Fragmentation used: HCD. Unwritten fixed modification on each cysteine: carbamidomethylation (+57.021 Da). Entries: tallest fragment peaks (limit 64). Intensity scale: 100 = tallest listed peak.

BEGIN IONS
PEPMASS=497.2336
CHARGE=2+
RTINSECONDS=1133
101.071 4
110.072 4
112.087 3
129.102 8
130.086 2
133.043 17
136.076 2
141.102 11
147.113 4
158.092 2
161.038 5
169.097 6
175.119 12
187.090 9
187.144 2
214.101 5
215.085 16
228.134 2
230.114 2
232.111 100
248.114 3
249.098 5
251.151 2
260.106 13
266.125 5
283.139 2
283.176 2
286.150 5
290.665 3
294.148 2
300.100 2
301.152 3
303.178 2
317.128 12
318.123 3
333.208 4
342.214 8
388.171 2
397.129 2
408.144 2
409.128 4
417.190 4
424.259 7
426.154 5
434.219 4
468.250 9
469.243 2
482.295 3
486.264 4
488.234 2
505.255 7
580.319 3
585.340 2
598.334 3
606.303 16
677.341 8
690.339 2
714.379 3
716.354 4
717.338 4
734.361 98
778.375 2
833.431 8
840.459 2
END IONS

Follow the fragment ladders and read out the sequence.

Precursor (2+) at m/z 497.2336: neutral mass 992.453 Da.

y ladder as read from the C-terminus, with water plus a proton (19.018) as the base:
y1 175.119: +156.101 = R
y2 303.178: +128.059 = Q
y3 434.219: +131.041 = M
y4 505.255: +71.036 = A
y5 606.303: +101.048 = T
y6 677.341: +71.038 = A
y7 734.361: +57.020 = G
y8 833.431: +99.070 = V
Remainder from the last y ion to MH+: 160.03 = C(+57.02)

Here is the b series, read from the N-terminus and starting from a proton (1.007):
b2 260.106: +259.099 = a gap, perhaps C(+57.02) + V, or M + Q
b3 317.128: +57.022 = G

Sequence matched: CVGATAMQR (theoretical mass 992.453 Da).

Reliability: very strong
Fragment assignments: 232.111 [a2], 734.361 [y7], 133.043 [a1], 606.303 [y5], 260.106 [b2], 175.119 [y1], 317.128 [b3], 677.341 [y6], 833.431 [y8], 505.255 [y4], 286.150 [y2-NH3], 434.219 [y3], 716.354 [y7-H2O], 717.338 [y7-NH3], 101.071 [imm Q], 417.190 [y3-NH3], 112.087 [imm R-NH3], 301.152 [int. GATA], 303.178 [y2], 230.114 [int. GAT], 158.092 [y1-NH3], 228.134 [int. VGA]